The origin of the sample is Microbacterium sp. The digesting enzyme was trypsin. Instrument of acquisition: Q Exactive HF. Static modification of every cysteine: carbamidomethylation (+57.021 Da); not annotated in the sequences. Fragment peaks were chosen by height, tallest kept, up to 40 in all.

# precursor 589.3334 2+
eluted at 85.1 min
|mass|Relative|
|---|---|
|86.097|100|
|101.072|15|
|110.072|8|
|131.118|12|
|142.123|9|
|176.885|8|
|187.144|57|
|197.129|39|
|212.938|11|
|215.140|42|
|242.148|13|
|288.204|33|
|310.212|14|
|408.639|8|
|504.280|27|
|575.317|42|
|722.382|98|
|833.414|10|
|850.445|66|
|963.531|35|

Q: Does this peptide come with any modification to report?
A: Nope.

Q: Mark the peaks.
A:
ion	m/z
L/I immonium	86.097
Q immonium	101.072
a2+	187.144
b2-H2O+	197.129
b2+	215.140
internal-LQ	242.148
y2+	288.204
b3-H2O+	310.212
y4+	504.280
y5+	575.317
y6+	722.382
y7-NH3+	833.414
y7+	850.445
y8+	963.531

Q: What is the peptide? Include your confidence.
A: LTLQFASELR [near certain, 99%]

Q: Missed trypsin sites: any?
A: Count: 0.

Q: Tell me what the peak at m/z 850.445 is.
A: m/z 850.445 is y7+: the last 7 residues (QFASELR), charge 1+.

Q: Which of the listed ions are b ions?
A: b2.

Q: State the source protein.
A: Uncharacterized protein (NMQ05_10060, A0ACD4B1Q9, Microbacterium maritypicum), residues 258 to 267 (not unique: other genes encoding it, 2).